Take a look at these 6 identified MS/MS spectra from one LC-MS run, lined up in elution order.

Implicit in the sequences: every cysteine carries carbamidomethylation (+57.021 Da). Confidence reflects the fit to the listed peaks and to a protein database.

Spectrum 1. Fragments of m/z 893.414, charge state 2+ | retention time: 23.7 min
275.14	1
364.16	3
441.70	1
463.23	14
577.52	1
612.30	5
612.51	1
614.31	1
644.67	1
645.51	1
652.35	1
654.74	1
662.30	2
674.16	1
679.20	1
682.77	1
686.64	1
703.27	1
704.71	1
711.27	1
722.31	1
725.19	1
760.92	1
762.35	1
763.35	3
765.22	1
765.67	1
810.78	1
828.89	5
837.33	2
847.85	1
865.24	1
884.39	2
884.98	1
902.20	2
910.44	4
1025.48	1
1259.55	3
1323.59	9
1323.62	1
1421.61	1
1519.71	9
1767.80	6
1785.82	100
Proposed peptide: [Acetyl]-SHPVPSDNPSNPENPR (0.90)
Peaks accounted for:
275.14	1	unknown
364.16	3	b3
441.70	1	unknown
463.23	14	b4
577.52	1	unknown
612.30	5	y5
612.51	1	unknown
614.31	1	unknown
644.67	1	unknown
645.51	1	unknown
652.35	1	unknown
654.74	1	unknown
662.30	2	y12++
674.16	1	unknown
679.20	1	unknown
682.77	1	unknown
686.64	1	unknown
703.27	1	unknown
704.71	1	unknown
711.27	1	unknown
722.31	1	unknown
725.19	1	unknown
760.92	1	unknown
762.35	1	b7
763.35	3	unknown
765.22	1	unknown
765.67	1	unknown
810.78	1	unknown
828.89	5	y15++
837.33	2	unknown
847.85	1	unknown
865.24	1	unknown
884.39	2	precursor-H2O++
884.98	1	unknown
902.20	2	unknown
910.44	4	y8
1025.48	1	unknown
1259.55	3	unknown
1323.59	9	y12
1323.62	1	unknown
1421.61	1	unknown
1519.71	9	y14
1767.80	6	unknown
1785.82	100	precursor

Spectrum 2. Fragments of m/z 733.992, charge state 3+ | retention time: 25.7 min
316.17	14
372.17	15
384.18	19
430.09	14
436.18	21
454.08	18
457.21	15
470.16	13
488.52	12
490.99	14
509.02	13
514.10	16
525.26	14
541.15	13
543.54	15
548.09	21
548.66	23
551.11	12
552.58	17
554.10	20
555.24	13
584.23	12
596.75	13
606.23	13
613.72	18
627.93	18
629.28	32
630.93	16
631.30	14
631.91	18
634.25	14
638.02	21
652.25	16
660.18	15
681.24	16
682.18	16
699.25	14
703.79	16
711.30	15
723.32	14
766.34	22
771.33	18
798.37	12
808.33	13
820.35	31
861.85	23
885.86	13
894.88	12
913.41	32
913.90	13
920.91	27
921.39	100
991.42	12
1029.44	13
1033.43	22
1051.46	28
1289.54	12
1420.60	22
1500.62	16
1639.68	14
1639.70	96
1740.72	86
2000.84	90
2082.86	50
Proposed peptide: VTGTTTGYNNYDFHETHDK (0.90)
Peaks accounted for:
316.17	14	unknown
372.17	15	unknown
384.18	19	unknown
430.09	14	unknown
436.18	21	TGYN internal
454.08	18	unknown
457.21	15	y7++
470.16	13	unknown
488.52	12	unknown
490.99	14	unknown
509.02	13	unknown
514.10	16	unknown
525.26	14	unknown
541.15	13	unknown
543.54	15	unknown
548.09	21	unknown
548.66	23	unknown
551.11	12	unknown
552.58	17	unknown
554.10	20	unknown
555.24	13	unknown
584.23	12	unknown
596.75	13	unknown
606.23	13	unknown
613.72	18	unknown
627.93	18	unknown
629.28	32	y5
630.93	16	unknown
631.30	14	unknown
631.91	18	unknown
634.25	14	unknown
638.02	21	unknown
652.25	16	unknown
660.18	15	unknown
681.24	16	unknown
682.18	16	unknown
699.25	14	unknown
703.79	16	unknown
711.30	15	unknown
723.32	14	unknown
766.34	22	y6
771.33	18	unknown
798.37	12	unknown
808.33	13	unknown
820.35	31	y13++
861.85	23	y14-H2O++
885.86	13	unknown
894.88	12	unknown
913.41	32	y7
913.90	13	unknown
920.91	27	unknown
921.39	100	y15++
991.42	12	y17-H2O++
1029.44	13	unknown
1033.43	22	unknown
1051.46	28	unknown
1289.54	12	unknown
1420.60	22	unknown
1500.62	16	unknown
1639.68	14	y13
1639.70	96	unknown
1740.72	86	y14
2000.84	90	unknown
2082.86	50	y18-H2O

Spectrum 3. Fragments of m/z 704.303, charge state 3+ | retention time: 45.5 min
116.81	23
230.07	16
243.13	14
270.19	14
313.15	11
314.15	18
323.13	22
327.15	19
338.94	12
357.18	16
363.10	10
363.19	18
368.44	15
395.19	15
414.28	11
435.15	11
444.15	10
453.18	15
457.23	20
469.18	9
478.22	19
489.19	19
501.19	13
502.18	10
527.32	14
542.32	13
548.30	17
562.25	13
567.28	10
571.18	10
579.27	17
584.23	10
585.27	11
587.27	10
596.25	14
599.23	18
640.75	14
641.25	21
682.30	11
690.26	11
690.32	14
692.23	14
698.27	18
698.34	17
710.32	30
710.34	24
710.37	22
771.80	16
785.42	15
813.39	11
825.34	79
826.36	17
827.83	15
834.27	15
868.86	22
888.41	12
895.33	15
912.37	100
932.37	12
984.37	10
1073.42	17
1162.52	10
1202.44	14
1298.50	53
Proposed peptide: VEEVIEGGPECSDMTDSTR (0.90)
Peaks accounted for:
116.81	23	unknown
230.07	16	unknown
243.13	14	IE internal
270.19	14	unknown
313.15	11	unknown
314.15	18	unknown
323.13	22	unknown
327.15	19	unknown
338.94	12	unknown
357.18	16	unknown
363.10	10	unknown
363.19	18	y3
368.44	15	unknown
395.19	15	unknown
414.28	11	unknown
435.15	11	SDMT internal
444.15	10	GPEC internal
453.18	15	unknown
457.23	20	b4
469.18	9	unknown
478.22	19	y4
489.19	19	unknown
501.19	13	unknown
502.18	10	unknown
527.32	14	unknown
542.32	13	unknown
548.30	17	unknown
562.25	13	y5-NH3
567.28	10	unknown
571.18	10	unknown
579.27	17	y5
584.23	10	unknown
585.27	11	unknown
587.27	10	unknown
596.25	14	unknown
599.23	18	unknown
640.75	14	y11-H2O++
641.25	21	y11-NH3++
682.30	11	unknown
690.26	11	unknown
690.32	14	unknown
692.23	14	unknown
698.27	18	y13-NH3++
698.34	17	unknown
710.32	30	y6
710.34	24	unknown
710.37	22	unknown
771.80	16	unknown
785.42	15	unknown
813.39	11	b8
825.34	79	y7
826.36	17	unknown
827.83	15	y15++
834.27	15	unknown
868.86	22	y16-NH3++
888.41	12	unknown
895.33	15	y8-NH3
912.37	100	y8
932.37	12	unknown
984.37	10	unknown
1073.42	17	unknown
1162.52	10	unknown
1202.44	14	unknown
1298.50	53	y11

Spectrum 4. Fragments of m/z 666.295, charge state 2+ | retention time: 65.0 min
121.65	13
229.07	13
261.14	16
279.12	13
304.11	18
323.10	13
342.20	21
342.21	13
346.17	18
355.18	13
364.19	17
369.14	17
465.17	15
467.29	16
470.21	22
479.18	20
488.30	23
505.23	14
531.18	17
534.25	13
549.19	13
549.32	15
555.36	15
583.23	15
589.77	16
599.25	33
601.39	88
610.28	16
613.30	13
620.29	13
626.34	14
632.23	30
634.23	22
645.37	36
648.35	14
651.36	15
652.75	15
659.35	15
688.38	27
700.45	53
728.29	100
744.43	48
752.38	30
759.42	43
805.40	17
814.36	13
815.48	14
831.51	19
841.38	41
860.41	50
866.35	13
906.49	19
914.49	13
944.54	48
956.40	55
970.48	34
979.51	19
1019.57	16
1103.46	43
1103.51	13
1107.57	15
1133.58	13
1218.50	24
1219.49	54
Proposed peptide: IDFDLEEYCK (0.99)
Peaks accounted for:
121.65	13	unknown
229.07	13	unknown
261.14	16	unknown
279.12	13	unknown
304.11	18	unknown
323.10	13	unknown
342.20	21	unknown
342.21	13	unknown
346.17	18	unknown
355.18	13	unknown
364.19	17	unknown
369.14	17	unknown
465.17	15	unknown
467.29	16	unknown
470.21	22	y3
479.18	20	unknown
488.30	23	unknown
505.23	14	FDLE internal
531.18	17	unknown
534.25	13	unknown
549.19	13	unknown
549.32	15	unknown
555.36	15	unknown
583.23	15	unknown
589.77	16	unknown
599.25	33	y4
601.39	88	unknown
610.28	16	unknown
613.30	13	unknown
620.29	13	unknown
626.34	14	unknown
632.23	30	unknown
634.23	22	unknown
645.37	36	unknown
648.35	14	unknown
651.36	15	unknown
652.75	15	unknown
659.35	15	unknown
688.38	27	unknown
700.45	53	unknown
728.29	100	y5
744.43	48	unknown
752.38	30	unknown
759.42	43	unknown
805.40	17	unknown
814.36	13	unknown
815.48	14	unknown
831.51	19	unknown
841.38	41	y6
860.41	50	unknown
866.35	13	unknown
906.49	19	unknown
914.49	13	unknown
944.54	48	unknown
956.40	55	y7
970.48	34	unknown
979.51	19	unknown
1019.57	16	unknown
1103.46	43	y8
1103.51	13	unknown
1107.57	15	unknown
1133.58	13	unknown
1218.50	24	y9
1219.49	54	unknown

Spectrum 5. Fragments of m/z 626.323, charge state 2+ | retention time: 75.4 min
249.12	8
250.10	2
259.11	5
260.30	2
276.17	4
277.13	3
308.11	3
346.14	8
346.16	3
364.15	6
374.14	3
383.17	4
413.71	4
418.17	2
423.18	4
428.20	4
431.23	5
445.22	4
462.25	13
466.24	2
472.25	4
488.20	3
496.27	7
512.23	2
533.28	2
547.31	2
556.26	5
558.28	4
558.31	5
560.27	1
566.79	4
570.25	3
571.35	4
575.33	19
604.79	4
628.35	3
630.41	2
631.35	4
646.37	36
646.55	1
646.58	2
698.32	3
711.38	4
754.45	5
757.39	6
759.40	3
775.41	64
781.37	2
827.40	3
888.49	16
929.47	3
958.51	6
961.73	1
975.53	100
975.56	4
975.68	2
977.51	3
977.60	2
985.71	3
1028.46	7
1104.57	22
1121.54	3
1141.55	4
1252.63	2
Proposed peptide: FESIEALWTR (0.99)
Peaks accounted for:
249.12	8	a2
250.10	2	unknown
259.11	5	b2-H2O
260.30	2	unknown
276.17	4	y2
277.13	3	unknown
308.11	3	unknown
346.14	8	b3-H2O
346.16	3	unknown
364.15	6	b3
374.14	3	unknown
383.17	4	unknown
413.71	4	unknown
418.17	2	unknown
423.18	4	unknown
428.20	4	unknown
431.23	5	unknown
445.22	4	y3-NH3
462.25	13	y3
466.24	2	unknown
472.25	4	ALWT internal
488.20	3	unknown
496.27	7	unknown
512.23	2	unknown
533.28	2	unknown
547.31	2	unknown
556.26	5	unknown
558.28	4	unknown
558.31	5	y4-NH3
560.27	1	unknown
566.79	4	unknown
570.25	3	unknown
571.35	4	unknown
575.33	19	y4
604.79	4	unknown
628.35	3	y5-H2O
630.41	2	unknown
631.35	4	unknown
646.37	36	y5
646.55	1	unknown
646.58	2	unknown
698.32	3	unknown
711.38	4	unknown
754.45	5	unknown
757.39	6	y6-H2O
759.40	3	unknown
775.41	64	y6
781.37	2	unknown
827.40	3	unknown
888.49	16	y7
929.47	3	unknown
958.51	6	y8-NH3
961.73	1	unknown
975.53	100	y8
975.56	4	unknown
975.68	2	unknown
977.51	3	unknown
977.60	2	unknown
985.71	3	unknown
1028.46	7	unknown
1104.57	22	y9
1121.54	3	unknown
1141.55	4	unknown
1252.63	2	unknown

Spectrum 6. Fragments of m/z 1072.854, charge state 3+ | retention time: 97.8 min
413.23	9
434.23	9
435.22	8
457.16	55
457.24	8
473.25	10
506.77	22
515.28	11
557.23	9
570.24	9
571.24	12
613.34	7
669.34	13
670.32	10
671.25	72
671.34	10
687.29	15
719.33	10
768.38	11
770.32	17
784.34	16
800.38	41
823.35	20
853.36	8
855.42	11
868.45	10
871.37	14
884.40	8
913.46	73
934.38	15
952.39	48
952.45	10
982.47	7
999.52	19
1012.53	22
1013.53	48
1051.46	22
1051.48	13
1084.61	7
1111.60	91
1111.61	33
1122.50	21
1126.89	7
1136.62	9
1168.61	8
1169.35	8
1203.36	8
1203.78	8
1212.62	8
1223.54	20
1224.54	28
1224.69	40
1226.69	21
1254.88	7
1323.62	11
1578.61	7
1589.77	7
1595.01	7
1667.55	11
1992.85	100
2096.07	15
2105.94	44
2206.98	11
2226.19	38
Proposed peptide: LPMAGGAAMLVVLPDEDVDVTAVEEEMTGEK (0.90)
Peaks accounted for:
413.23	9	b4
434.23	9	y4
435.22	8	unknown
457.16	55	unknown
457.24	8	unknown
473.25	10	unknown
506.77	22	unknown
515.28	11	unknown
557.23	9	unknown
570.24	9	unknown
571.24	12	unknown
613.34	7	unknown
669.34	13	b8
670.32	10	unknown
671.25	72	PDEDVD internal
671.34	10	unknown
687.29	15	unknown
719.33	10	y13++
768.38	11	unknown
770.32	17	unknown
784.34	16	unknown
800.38	41	b9
823.35	20	y7
853.36	8	unknown
855.42	11	unknown
868.45	10	unknown
871.37	14	unknown
884.40	8	unknown
913.46	73	b10
934.38	15	y8-H2O
952.39	48	y8
952.45	10	unknown
982.47	7	unknown
999.52	19	unknown
1012.53	22	b11
1013.53	48	unknown
1051.46	22	y9
1051.48	13	unknown
1084.61	7	unknown
1111.60	91	b12
1111.61	33	unknown
1122.50	21	y10
1126.89	7	unknown
1136.62	9	unknown
1168.61	8	unknown
1169.35	8	unknown
1203.36	8	unknown
1203.78	8	unknown
1212.62	8	unknown
1223.54	20	y11
1224.54	28	y11 13C
1224.69	40	b13
1226.69	21	unknown
1254.88	7	unknown
1323.62	11	unknown
1578.61	7	unknown
1589.77	7	unknown
1595.01	7	unknown
1667.55	11	unknown
1992.85	100	y18
2096.07	15	unknown
2105.94	44	y19
2206.98	11	unknown
2226.19	38	unknown

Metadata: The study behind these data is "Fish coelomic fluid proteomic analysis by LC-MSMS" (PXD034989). Digestion was done with trypsin. Instrument used: timsTOF Pro.